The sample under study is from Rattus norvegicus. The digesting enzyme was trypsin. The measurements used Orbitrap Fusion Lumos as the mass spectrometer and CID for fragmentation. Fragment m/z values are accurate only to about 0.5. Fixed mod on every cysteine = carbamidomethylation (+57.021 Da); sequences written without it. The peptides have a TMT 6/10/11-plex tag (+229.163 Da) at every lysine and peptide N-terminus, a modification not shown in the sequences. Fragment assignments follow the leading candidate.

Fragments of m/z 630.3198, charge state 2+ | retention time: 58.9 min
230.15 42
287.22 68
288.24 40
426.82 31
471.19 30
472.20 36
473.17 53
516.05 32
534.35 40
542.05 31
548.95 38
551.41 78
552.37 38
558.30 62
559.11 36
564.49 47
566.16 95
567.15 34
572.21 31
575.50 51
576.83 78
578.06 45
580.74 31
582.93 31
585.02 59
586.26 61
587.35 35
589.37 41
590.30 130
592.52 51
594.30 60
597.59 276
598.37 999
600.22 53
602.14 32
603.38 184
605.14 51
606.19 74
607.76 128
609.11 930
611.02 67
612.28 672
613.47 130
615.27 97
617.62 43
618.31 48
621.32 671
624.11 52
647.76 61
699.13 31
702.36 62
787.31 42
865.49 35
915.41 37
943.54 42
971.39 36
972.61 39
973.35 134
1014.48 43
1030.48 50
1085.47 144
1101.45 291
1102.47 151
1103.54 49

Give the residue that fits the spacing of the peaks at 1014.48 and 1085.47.
It works out to 70.99, which fits alanine (A) (residue mass 71.04).

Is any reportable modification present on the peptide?
No.

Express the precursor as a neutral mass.
From (m/z − 1.00728) × 2 we get 1258.625 Da.

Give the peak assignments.
y7+ = 702.36, y10+ = 973.35, b1+ = 287.22, b3+ = 471.19, b4+ = 558.30, b5+ = 615.27, b8+ = 943.54, b9+ = 1014.48, b10+ = 1085.47, a8+ = 915.41, prec-H2O++ = 621.32

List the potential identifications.
GPSSGPCAAAR, firm

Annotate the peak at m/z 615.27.
The ion at m/z 615.27 is b5+, corresponding to the first 5 residues (GPSSG), charge 1+.